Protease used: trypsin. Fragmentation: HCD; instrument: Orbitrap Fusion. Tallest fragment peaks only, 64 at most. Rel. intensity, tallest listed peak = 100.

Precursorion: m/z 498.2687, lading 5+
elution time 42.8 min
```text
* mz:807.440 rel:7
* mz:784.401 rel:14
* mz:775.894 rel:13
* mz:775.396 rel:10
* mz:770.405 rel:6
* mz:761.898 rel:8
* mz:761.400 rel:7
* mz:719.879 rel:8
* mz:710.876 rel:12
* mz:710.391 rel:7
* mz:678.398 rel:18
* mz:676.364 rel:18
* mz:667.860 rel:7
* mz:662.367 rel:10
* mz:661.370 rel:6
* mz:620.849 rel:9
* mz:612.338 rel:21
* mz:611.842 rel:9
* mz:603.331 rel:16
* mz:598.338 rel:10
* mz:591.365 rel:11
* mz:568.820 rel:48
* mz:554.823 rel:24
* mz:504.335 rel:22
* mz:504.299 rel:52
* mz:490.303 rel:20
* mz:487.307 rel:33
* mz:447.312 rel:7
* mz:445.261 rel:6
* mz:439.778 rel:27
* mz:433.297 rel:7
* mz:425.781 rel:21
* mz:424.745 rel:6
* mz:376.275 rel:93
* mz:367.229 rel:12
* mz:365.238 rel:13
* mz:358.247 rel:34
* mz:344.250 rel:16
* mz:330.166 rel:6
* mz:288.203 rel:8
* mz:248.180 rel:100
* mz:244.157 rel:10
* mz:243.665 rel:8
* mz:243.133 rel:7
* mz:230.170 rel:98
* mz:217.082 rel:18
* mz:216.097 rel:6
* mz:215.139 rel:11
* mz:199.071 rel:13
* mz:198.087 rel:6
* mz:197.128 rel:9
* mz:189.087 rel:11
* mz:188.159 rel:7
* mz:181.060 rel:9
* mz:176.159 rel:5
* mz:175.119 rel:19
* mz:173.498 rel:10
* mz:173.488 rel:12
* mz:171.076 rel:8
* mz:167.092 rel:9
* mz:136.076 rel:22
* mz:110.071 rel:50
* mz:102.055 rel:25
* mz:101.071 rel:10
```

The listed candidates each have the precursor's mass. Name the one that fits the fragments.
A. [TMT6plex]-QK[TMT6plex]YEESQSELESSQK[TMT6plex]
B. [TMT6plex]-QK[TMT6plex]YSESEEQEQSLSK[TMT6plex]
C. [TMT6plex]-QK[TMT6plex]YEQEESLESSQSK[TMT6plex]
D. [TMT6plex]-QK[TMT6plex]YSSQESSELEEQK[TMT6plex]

[TMT6plex]-QK[TMT6plex]YEESQSELESSQK[TMT6plex], choice A. Looking at matched b and y ions, we get 13 for A, 4 for B, 6 for C and 4 for D.

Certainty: confident, 99%
Peak labels:
  101.071 Q immonium
  102.055 E immonium
  136.076 Y immonium
  189.087 internal ES-CO
  198.087 internal SQ-H2O
  199.071 internal ES-H2O
  215.139 internal EL-CO
  216.097 internal SQ
  217.082 internal ES
  230.170 cleaved tag
  243.133 internal EL
  244.157 y2-NH3 2+
  330.166 internal SEL
  358.247 b2 2+
  376.275 y1
  439.778 b3 2+
  487.307 y2-NH3
  504.299 b4 2+
  504.335 y2
  568.820 b5 2+
  591.365 y3
  603.331 b6-H2O 2+
  612.338 b6 2+
  661.370 y4-NH3
  676.364 b7 2+
  678.398 y4
  710.876 b8-H2O 2+
  719.879 b8 2+
  775.396 b9-H2O 2+
  775.894 b9-NH3 2+
  784.401 b9 2+
  807.440 y5